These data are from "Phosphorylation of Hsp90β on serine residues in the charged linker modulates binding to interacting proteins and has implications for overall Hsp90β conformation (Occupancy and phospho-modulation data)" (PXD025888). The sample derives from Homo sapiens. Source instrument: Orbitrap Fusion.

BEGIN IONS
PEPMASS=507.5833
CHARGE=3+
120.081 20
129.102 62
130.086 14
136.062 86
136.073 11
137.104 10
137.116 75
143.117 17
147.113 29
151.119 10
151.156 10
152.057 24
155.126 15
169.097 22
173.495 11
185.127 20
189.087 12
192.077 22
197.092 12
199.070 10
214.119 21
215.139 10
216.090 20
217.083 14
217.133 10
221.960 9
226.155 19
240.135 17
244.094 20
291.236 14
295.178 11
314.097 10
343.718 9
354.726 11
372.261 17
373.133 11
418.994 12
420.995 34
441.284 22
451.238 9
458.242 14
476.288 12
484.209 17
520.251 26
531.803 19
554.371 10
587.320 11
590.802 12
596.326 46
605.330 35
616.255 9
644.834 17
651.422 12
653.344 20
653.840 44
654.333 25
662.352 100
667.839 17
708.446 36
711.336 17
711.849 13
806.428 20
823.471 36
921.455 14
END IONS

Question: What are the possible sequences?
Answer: VNEEKDGPIS(ph)PKK 99%

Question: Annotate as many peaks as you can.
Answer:
129.102: y_1-H2O
130.086: y_1-NH3
147.113: y_1
197.092: b_2-NH3
214.119: b_2
354.726: y_7-H3PO4^2
372.261: y_3
373.133: internal NEE
441.284: y_4-H3PO4
476.288: y_9-H3PO4^2
554.371: y_5-H3PO4
605.330: y_11-H3PO4^2
651.422: y_6-H3PO4
662.352: y_12-H3PO4^2
708.446: y_7-H3PO4
711.336: y_12^2
711.849: y_12^2 M+1
806.428: y_7
823.471: y_8-H3PO4
921.455: y_8